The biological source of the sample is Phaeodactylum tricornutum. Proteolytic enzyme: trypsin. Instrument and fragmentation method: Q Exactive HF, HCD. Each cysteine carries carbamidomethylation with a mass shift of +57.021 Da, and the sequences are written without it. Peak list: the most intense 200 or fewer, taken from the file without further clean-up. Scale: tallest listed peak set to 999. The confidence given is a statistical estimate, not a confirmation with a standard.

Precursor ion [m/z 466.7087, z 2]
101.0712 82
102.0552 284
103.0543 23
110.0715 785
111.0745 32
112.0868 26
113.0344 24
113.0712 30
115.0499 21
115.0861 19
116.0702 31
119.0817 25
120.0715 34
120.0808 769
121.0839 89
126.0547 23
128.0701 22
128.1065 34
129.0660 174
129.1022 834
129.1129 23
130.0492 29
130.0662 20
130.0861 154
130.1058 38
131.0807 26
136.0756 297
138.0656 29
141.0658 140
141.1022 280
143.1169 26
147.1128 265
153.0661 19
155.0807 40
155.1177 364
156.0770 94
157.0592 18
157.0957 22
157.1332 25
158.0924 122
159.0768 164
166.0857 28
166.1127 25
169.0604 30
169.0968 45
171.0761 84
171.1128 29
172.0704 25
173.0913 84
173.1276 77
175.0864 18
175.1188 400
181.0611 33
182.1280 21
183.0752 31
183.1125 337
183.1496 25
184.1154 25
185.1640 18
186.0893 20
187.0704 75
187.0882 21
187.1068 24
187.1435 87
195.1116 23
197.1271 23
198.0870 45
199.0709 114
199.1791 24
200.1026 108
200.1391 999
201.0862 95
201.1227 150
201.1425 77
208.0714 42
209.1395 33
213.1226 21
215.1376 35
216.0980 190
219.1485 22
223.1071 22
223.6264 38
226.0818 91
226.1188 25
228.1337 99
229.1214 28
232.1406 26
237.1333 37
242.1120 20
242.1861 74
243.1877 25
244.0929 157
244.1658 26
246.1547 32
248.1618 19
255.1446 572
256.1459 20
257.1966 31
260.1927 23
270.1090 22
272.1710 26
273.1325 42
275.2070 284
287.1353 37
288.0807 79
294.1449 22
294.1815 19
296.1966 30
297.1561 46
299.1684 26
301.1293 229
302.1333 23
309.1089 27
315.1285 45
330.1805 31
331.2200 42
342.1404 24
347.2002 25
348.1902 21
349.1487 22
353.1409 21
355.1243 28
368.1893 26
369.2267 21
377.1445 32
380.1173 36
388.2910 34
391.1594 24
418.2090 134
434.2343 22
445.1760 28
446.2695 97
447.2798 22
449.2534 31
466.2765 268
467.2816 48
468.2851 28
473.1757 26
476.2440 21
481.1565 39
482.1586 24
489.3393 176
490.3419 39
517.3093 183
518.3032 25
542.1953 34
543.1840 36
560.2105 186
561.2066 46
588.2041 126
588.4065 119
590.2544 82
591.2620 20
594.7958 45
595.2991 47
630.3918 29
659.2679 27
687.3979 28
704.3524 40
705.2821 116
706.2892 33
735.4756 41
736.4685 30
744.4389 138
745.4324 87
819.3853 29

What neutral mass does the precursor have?
931.403 Da, obtained as 2 × (m/z − 1.00728).

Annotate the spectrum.
110.07 (H immonium), 111.07 (H immonium isotope), 136.08 (Y immonium), 200.14 (a2+), 201.14 (a2+ isotope), 228.13 (b2+), 237.13 (y2-H2O+), 255.14 (y2+), 256.15 (y2+ isotope), 288.08 (DGD internal), 353.14 (y6++), 418.21 (y3+), 473.18 (GDYH internal), 590.25 (y5+), 591.26 (y5+ isotope), 705.28 (y6+), 706.29 (y6+ isotope)

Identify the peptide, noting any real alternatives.
NIDGDYHV [0.90]

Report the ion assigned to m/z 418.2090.
The signal at m/z 418.2090 is annotated y3+: the last 3 residues (YHV), charge 1+.